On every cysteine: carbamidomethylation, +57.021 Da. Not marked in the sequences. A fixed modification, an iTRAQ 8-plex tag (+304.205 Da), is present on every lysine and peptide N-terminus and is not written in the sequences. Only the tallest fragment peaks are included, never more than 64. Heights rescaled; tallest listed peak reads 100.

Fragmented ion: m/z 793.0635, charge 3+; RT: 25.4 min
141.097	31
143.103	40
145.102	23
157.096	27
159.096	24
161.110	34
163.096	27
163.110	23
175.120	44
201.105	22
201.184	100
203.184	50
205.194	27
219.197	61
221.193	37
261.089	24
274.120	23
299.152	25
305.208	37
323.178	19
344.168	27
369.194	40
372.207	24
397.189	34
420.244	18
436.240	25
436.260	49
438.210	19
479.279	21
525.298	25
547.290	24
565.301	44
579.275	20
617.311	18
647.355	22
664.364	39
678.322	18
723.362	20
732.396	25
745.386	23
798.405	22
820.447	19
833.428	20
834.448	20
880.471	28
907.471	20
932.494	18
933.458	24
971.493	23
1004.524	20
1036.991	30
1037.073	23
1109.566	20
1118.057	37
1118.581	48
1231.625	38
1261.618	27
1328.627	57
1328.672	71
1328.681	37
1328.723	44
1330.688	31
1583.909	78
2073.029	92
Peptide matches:
  MEVTQRPPMAVTNAVSWR (confidence 99%)
Formula: C96[13C]7H169N30[15N]O29S2; Theoretical neutral mass: 2376.2349 Da; Precursor neutral mass: 2376.169 Da; Order taken from the database: T4-R6, P8-A10, V15-W17
Peak identities: 175.120 y1 +R; 547.290 y4 +VSW; 732.396 y6 +NA; 833.428 y7 +T; 932.494 y8 +V; 1231.625 y11 +PMA; 1328.681 y12 +P; 971.493 y17++; 436.260 b1 +M; 565.301 b2 +E; 664.364 b3 +V; 525.298 b6++ +TQR; 723.362 b10++; 880.471 b13++ +VTN; 344.168 y2-NH3; 798.405 y14-NH3++; 907.471 b14-NH3++; 397.189 int PPMA; 479.279 int QRPP; 305.208 cleaved tag

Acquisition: The sample originates from Arachis hypogaea. Recorded for this sample: run type: fraction series; material: shell; extract: high-pH reversed-phase peptide fraction; itraq channels: mixed treatment conditions. Cleavage enzyme: trypsin. Mass spectrometer: TripleTOF 5600.